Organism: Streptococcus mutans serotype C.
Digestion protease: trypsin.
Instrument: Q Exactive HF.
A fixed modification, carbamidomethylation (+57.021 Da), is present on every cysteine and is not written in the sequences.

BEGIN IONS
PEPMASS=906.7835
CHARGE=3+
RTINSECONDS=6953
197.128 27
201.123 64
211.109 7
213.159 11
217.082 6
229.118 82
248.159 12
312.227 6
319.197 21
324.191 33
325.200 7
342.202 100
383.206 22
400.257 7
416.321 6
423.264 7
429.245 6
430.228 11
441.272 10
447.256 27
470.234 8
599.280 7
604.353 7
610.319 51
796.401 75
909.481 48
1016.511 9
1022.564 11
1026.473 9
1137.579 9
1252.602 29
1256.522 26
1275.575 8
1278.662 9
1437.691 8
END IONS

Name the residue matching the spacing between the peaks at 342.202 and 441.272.
The step is 99.070; valine (V) has residue mass 99.068 and matches it.

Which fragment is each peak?
248.159 is y2 +TK | 319.197 is y3 +A | 447.256 is y4 +Q | 610.319 is y5 +Y | 796.401 is y6 +W | 909.481 is y7 +I | 1022.564 is y8 +I | 1437.691 is y12 | 229.118 is b2 +EV | 342.202 is b3 +L | 441.272 is b4 +V | 429.245 is y4-H2O | 430.228 is y4-NH3 | 211.109 is b2-H2O | 324.191 is b3-H2O | 423.264 is b4-H2O | 201.123 is a2 | 197.128 is internal VP | 213.159 is internal VL | 217.082 is internal SE | 312.227 is internal VLV | 383.206 is internal PVW | 599.280 is internal PVWSE

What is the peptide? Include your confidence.
EVLVPVWSEQNGQDDIIWYQATK (confidence 99%)

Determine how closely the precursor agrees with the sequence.
We calculate m/z 906.7852, so the error is -1.8 ppm.